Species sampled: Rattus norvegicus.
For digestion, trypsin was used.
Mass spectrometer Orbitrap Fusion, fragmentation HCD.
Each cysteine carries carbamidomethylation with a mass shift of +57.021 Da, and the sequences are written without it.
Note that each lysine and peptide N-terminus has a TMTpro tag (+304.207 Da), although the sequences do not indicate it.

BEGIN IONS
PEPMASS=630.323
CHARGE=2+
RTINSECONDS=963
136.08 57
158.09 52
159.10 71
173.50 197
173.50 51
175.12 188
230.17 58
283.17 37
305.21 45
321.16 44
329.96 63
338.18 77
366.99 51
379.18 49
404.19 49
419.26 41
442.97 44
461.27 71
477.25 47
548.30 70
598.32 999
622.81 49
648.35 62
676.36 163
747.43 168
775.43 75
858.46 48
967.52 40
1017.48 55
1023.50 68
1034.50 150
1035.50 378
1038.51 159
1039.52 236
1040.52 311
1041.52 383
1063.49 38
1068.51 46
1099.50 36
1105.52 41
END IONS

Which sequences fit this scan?
NEQVM[+15.9949]YR (confident)

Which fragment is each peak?
136.08 -> imm. Y, 158.09 -> y1-NH3, 175.12 -> y1, 305.21 -> tag ion, 321.16 -> y2-NH3, 338.18 -> y2, 419.26 -> b1, 548.30 -> b2, 598.32 -> parent-CH4SO^2, 648.35 -> y5-CH4SO, 676.36 -> b3, 747.43 -> a4, 775.43 -> b4, 858.46 -> b5-CH4SO